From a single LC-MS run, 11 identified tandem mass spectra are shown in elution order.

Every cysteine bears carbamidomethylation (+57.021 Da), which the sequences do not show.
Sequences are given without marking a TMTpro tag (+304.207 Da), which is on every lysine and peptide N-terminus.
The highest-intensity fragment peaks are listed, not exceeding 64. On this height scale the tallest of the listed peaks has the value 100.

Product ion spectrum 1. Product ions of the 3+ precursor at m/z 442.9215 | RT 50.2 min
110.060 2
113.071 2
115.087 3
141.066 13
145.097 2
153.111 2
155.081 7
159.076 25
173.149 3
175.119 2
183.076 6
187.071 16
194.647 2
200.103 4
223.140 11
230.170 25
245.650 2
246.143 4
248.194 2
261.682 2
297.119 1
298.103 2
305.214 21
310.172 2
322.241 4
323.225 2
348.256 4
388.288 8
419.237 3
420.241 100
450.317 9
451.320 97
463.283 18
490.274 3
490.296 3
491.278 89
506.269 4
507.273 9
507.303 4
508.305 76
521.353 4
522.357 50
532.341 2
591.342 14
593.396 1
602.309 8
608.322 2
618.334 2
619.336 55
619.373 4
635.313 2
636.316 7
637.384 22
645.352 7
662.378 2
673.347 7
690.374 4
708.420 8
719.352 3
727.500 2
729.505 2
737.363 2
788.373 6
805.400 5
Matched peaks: 159.08 internal AD-CO, 187.07 internal AD, 200.10 internal AQ, 261.68 y2(2+), 305.21 tag ion, 420.24 b1, 451.32 y1, 463.28 a2, 491.28 b2, 522.36 y2, 591.34 a3, 602.31 b3-NH3, 619.34 b3, 619.37 y3-H2O, 637.38 y3, 662.38 a4, 673.35 b4-NH3, 690.37 b4, 708.42 y4, 788.37 b5-NH3, 805.40 b5
Suggested sequence: DAQADAK - 0.99
Mods: only the fixed ones | Calculated mass: 1325.7436 Da

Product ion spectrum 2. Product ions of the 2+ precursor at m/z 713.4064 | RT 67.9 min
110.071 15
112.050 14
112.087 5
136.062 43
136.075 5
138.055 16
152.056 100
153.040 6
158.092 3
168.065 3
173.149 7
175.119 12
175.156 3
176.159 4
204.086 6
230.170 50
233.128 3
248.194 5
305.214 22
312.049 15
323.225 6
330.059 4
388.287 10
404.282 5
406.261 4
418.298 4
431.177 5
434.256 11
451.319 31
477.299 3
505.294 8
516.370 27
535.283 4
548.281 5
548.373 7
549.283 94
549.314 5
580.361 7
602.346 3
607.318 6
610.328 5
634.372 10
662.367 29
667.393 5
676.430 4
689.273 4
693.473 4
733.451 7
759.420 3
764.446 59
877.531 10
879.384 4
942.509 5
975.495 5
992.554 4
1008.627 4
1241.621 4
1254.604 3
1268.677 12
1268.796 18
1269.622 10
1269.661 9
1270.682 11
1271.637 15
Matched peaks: 305.21 tag ion, 406.26 a1, 434.26 b1, 451.32 y1, 549.28 b2, 580.36 y2, 634.37 a3, 662.37 b3, 667.39 y3, 759.42 b4, 764.45 y4, 877.53 y5, 975.50 b6, 992.55 y6
Suggested sequence: EDIPSEK - 0.99
Mods: only the fixed ones | Calculated mass: 1424.8008 Da

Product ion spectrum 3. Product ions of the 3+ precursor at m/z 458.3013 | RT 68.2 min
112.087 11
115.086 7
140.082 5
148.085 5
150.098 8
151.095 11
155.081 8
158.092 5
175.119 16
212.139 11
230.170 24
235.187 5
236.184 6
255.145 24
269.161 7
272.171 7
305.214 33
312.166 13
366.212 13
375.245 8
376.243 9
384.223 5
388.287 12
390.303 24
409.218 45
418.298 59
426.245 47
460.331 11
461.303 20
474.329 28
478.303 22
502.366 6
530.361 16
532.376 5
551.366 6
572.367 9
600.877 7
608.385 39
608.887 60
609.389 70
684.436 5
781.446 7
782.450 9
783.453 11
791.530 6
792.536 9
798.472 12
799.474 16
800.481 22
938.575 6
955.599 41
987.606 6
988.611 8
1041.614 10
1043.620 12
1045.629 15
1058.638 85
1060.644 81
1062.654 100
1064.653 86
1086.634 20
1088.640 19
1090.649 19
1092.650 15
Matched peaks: 112.09 immonium R-NH3, 158.09 y1-NH3, 175.12 y1, 255.15 y2-NH3, 272.17 y2, 305.21 tag ion, 312.17 y3-NH3, 390.30 a1, 409.22 y4-NH3, 418.30 b1, 426.25 y4, 474.33 b3(2+), 478.30 y6(2+), 551.37 b5(2+), 684.44 internal PKPG, 938.58 y6-NH3, 955.60 y6
Suggested sequence: IPKPGPR - 0.95
Mods: only the fixed ones | Calculated mass: 1371.8847 Da

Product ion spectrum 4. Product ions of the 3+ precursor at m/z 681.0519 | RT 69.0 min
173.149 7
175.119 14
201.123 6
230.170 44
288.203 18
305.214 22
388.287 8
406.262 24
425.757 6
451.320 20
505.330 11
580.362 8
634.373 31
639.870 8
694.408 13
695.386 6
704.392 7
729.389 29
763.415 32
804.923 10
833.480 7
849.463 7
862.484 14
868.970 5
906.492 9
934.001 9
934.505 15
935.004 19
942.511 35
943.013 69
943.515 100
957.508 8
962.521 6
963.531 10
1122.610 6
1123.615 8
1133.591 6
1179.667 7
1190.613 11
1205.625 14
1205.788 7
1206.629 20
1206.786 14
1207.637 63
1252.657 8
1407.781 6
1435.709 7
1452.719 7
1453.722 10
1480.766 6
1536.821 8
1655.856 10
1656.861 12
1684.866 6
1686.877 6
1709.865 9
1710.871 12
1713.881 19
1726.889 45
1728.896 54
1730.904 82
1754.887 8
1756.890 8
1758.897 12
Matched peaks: 305.21 tag ion, 406.26 b1, 425.76 y4(2+), 451.32 y1, 505.33 b2, 580.36 y2, 634.37 b3, 639.87 y8(2+), 694.41 y3, 695.39 y9-H2O(2+), 704.39 y9(2+), 763.42 b4, 833.48 y4-NH3, 862.48 b5, 962.52 y5-NH3, 963.53 b6, 1179.67 y7, 1407.78 y9, 1536.82 y10
Suggested sequence: TVEEVTVERNEK - 0.99
Mods: only the fixed ones | Calculated mass: 2040.1348 Da

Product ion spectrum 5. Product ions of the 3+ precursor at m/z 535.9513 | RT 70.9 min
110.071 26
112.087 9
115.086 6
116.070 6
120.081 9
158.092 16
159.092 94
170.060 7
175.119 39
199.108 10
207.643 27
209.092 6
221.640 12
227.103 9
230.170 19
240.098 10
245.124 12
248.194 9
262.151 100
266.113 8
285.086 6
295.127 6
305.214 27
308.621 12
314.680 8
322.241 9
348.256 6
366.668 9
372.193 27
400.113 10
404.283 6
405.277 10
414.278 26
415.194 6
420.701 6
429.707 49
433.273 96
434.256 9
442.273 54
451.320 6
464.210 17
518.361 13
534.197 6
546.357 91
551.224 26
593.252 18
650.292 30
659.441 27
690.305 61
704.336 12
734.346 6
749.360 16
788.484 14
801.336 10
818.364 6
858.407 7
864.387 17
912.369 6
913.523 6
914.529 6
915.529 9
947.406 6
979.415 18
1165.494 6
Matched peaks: 112.09 immonium R-NH3, 158.09 y1-NH3, 175.12 y1, 199.11 internal PE-CO, 209.09 internal PE-H2O, 227.10 internal PE, 245.12 y2-NH3, 262.15 y2, 305.21 tag ion, 405.28 a1, 433.27 b1, 464.21 y4, 518.36 a2, 546.36 b2, 593.25 y5, 659.44 b3, 690.31 y6, 788.48 b4, 801.34 y7-NH3, 818.36 y7, 947.41 y8
Suggested sequence: QLLEQPESDSR - 0.99
Mods: only the fixed ones | Calculated mass: 1604.8331 Da
Likely co-fragmented peptide: HWDDVVCESR (3+), giving 551.22 y4, 650.29 y5, 749.36 y6, 858.41 b4, 864.39 y7, 979.42 y8, 1165.49 y9

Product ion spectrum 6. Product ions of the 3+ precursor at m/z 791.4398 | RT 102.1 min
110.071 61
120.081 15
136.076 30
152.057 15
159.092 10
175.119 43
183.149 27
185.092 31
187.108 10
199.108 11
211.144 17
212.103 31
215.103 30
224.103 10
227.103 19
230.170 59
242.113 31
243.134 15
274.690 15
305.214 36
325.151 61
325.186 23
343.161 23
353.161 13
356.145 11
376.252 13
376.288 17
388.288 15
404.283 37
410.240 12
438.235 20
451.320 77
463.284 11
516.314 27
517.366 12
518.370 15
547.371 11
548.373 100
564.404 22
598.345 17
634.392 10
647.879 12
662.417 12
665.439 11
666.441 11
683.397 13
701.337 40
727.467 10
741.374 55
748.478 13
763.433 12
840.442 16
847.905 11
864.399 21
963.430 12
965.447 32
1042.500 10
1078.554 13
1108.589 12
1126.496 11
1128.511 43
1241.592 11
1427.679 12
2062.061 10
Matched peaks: 136.08 immonium Y, 175.12 y1, 305.21 tag ion, 516.31 y4, 598.35 b5(2+), 647.88 b6(2+), 683.40 b7(2+), 1078.55 y10
Suggested sequence: KAEEEVAAAYADELVR - 0.90
Mods: only the fixed ones | Calculated mass: 2371.2880 Da

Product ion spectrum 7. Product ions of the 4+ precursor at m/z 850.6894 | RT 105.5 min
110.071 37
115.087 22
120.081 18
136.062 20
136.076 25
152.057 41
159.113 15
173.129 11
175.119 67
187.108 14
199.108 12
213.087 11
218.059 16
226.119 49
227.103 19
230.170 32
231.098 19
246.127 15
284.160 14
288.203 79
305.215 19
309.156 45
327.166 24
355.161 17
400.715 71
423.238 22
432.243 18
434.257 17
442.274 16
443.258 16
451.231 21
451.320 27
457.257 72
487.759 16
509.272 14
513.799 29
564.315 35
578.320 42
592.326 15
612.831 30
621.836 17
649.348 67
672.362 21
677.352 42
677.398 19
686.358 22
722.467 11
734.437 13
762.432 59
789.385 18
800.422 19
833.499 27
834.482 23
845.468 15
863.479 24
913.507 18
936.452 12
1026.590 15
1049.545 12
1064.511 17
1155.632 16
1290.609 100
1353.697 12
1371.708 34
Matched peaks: 110.07 immonium H, 120.08 immonium F, 175.12 y1, 199.11 internal EP-CO, 213.09 internal TE-H2O, 226.12 internal PQ, 227.10 internal EP, 231.10 internal TE, 305.22 tag ion, 309.16 internal PQT-H2O, 327.17 internal PQT, 355.16 internal EPQ, 400.72 b4(2+), 442.27 b1, 457.26 b5(2+), 513.80 b6(2+), 578.32 b7(2+), 612.83 b8-H2O(2+), 621.84 b8(2+), 672.36 b3, 677.35 b9-H2O(2+), 686.36 b9(2+), 789.39 y7, 800.42 b4, 913.51 b5, 936.45 y8, 1026.59 b6, 1064.51 y9, 1155.63 b7, 1290.61 y11, 1353.70 b9-H2O, 1371.71 b9
Suggested sequence: HTEQLLESEPQTVTLVPEQFSNANIDR - 0.98
Mods: only the fixed ones | Calculated mass: 3398.7279 Da

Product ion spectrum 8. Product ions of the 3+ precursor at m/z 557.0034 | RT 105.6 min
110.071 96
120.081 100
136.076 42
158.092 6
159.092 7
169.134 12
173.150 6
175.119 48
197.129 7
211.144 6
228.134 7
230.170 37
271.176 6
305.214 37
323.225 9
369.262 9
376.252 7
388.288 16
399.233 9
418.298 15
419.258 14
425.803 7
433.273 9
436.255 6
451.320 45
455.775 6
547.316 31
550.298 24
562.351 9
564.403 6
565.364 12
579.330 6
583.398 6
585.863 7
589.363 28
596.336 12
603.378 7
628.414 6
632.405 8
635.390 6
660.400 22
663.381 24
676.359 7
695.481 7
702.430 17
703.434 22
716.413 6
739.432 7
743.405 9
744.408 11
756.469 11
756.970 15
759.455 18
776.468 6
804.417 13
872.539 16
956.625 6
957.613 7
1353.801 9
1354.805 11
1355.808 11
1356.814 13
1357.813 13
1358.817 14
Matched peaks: 110.07 immonium H, 158.09 y1-NH3, 175.12 y1, 271.18 y2-NH3, 305.21 tag ion, 399.23 b4(2+), 433.27 b1, 455.78 b5(2+), 547.32 b2, 628.41 y5, 632.41 a3, 660.40 b3, 739.43 b10-NH3(2+), 759.46 y6, 872.54 y7
Suggested sequence: QNLHLMLNIIR - 0.99
Mods: only the fixed ones | Calculated mass: 1667.9830 Da

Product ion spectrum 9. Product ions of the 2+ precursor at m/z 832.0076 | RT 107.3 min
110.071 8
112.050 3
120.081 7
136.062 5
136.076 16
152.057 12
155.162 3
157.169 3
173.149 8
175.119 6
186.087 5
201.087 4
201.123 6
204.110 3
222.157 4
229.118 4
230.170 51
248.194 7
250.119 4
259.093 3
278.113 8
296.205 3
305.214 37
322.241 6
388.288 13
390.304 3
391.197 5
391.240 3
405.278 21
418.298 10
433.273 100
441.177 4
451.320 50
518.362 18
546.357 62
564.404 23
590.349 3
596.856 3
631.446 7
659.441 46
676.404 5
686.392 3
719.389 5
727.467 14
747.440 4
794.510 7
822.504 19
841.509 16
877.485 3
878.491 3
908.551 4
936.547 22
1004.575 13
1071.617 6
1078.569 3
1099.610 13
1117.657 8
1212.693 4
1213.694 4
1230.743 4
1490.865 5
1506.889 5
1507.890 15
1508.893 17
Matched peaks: 136.08 immonium Y, 250.12 internal YN-CO, 278.11 internal YN, 305.21 tag ion, 391.20 internal LYN, 405.28 a1, 433.27 b1, 441.18 internal YNY, 451.32 y1, 518.36 a2, 546.36 b2, 564.40 y2, 631.45 a3, 659.44 b3, 727.47 y3, 794.51 a4, 822.50 b4, 841.51 y4, 908.55 a5, 936.55 b5, 1004.58 y5, 1071.62 a6, 1099.61 b6, 1117.66 y6, 1212.69 b7, 1213.69 b7 M+1, 1230.74 y7
Suggested sequence: QILYNYLK - 0.99
Mods: only the fixed ones | Calculated mass: 1662.0002 Da

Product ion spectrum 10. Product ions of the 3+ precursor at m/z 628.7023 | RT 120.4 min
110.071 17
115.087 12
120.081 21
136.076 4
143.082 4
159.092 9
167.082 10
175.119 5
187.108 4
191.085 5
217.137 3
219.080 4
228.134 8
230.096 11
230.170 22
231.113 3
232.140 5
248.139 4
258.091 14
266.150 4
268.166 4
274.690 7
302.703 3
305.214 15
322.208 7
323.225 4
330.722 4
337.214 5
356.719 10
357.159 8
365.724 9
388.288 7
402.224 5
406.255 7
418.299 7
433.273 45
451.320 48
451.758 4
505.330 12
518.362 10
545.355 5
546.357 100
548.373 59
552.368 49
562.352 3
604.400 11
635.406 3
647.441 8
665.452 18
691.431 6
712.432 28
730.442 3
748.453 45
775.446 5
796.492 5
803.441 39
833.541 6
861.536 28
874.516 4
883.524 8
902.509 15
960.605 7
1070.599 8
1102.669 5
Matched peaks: 187.11 internal VS, 191.09 internal SM-CO, 219.08 internal SM, 230.10 internal PC-CO, 258.09 internal PC, 305.21 tag ion, 357.16 internal PCV, 433.27 b1, 451.32 y1, 518.36 a2, 546.36 b2, 552.37 y2, 647.44 y3-H2O, 665.45 y3, 775.45 a4, 796.49 y4, 803.44 b4, 874.52 a5, 883.52 y5, 902.51 b5, 1070.60 b7-H2O
Suggested sequence: QIPCVVSMLTK - 0.99
Mods: only the fixed ones | Calculated mass: 1883.0870 Da

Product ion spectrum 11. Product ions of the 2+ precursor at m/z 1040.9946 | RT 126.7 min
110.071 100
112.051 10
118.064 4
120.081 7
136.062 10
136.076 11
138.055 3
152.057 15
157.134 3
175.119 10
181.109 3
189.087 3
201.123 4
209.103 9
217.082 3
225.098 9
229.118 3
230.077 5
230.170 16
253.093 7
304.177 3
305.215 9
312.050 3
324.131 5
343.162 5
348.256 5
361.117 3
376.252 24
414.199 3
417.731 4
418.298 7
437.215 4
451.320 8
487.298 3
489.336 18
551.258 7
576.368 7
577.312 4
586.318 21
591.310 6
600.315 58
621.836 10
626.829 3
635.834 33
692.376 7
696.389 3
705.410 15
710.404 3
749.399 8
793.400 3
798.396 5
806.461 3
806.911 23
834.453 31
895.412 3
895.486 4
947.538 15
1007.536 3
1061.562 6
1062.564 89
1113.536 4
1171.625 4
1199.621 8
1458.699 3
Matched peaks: 110.07 immonium H, 181.11 internal HA-CO, 189.09 internal TS, 201.12 internal IS, 209.10 internal HA, 217.08 internal SE, 225.10 internal DH-CO, 229.12 internal LD, 230.08 internal ND, 253.09 internal DH, 305.22 tag ion, 324.13 internal DHA, 343.16 internal LND, 348.26 a1, 361.12 internal NDM, 376.25 b1, 414.20 internal ALND, 437.22 internal LDHA, 489.34 b2, 576.37 b3, 591.31 b8-H2O(2+), 600.32 b8(2+), 626.83 b9-H2O(2+), 635.83 b9(2+), 692.38 b10(2+), 705.41 b4, 749.40 b11(2+), 798.40 b12-NH3(2+), 806.46 a5, 806.91 b12(2+), 834.45 b5, 947.54 b6, 1062.56 b7, 1171.63 a8, 1199.62 b8
Suggested sequence: AISEELDHALNDMTSM - 0.99
Mods: only the fixed ones | Calculated mass: 2079.9777 Da

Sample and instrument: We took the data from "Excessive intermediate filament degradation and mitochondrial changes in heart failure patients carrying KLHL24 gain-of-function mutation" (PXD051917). This one is from Homo sapiens. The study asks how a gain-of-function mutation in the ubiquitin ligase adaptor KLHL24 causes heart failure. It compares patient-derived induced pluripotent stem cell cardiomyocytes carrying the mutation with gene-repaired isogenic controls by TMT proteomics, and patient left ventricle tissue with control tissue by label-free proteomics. The peptides result from digestion with trypsin. Recorded with HCD fragmentation (instrument: Orbitrap Exploris 480).